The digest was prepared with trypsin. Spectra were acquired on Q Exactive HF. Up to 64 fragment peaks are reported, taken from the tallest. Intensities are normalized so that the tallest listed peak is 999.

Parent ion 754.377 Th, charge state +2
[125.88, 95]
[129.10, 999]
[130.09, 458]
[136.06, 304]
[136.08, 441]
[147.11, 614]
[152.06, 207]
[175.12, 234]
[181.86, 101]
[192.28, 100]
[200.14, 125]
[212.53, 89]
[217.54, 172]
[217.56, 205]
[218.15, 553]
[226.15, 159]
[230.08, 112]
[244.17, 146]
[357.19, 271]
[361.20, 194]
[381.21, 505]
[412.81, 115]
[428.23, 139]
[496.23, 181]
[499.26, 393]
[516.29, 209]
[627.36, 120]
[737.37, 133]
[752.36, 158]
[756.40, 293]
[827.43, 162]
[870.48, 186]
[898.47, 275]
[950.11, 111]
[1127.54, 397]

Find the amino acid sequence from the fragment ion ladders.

The neutral mass of the precursor (m/z 754.377, 2+) is 1506.739 Da.

y ions, from the C-terminus, starting at water plus a proton (19.018):
y1 147.11: +128.09 = K
y2 218.15: +71.04 = A
y3 381.21: +163.06 = Y
y4 496.23: +115.02 = D
y(n) 752.36: +256.13 = a gap consistent with Q + Q
End of the y ladder to MH+: 755.39 = a gap, not read here

Stepping through the b ions from the N-terminus, beginning from a proton (1.007):
b(n) 357.19: +356.18 = a gap, not read here
b(n) 428.23: +71.04 = A
b(n) 499.26: +71.03 = A
b(n) 627.36: +128.10 = K
b(n) 756.40: +129.04 = E
b(n) 827.43: +71.03 = A
b(n) 898.47: +71.04 = A
b(n) 1127.54: +229.07 = a gap (could be D + N, in either order)
Subtracting water and the last b ion from MH+: 362.20 = a gap, not read here

Joining the ladders at b 898.47 and y 496.23: 114.05 = N

Together the steps give {356.18}AAKEAANDYAK, with each open stretch written as its mass.

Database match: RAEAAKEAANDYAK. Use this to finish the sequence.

356.18 = RAE (calculated 356.181)
Peptide mass: 1506.743 Da (calculated).

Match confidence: secure, 99%
Annotation:
129.10,y1-H2O
130.09,y1-NH3
136.08,immonium Y
147.11,y1
200.14,y2-H2O
218.15,y2
230.08,internal ND
357.19,b3
381.21,y3
428.23,b4
496.23,y4
499.26,b5
627.36,b6
752.36,y7
756.40,b7
827.43,b8
870.48,a9
898.47,b9
1127.54,b11